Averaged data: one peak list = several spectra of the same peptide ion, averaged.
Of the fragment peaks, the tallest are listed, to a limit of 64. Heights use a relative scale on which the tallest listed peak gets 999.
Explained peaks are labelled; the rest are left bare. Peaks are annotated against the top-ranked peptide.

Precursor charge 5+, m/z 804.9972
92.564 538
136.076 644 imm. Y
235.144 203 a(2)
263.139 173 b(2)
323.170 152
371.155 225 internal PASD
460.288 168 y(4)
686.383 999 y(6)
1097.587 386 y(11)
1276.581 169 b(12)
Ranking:
1) YVIGHLCSSSTQPASDIYEDEGILMITPAATAPELTAR (0.60)

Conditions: Sample source (organism): Escherichia coli. The spectra were recorded with HCD fragmentation.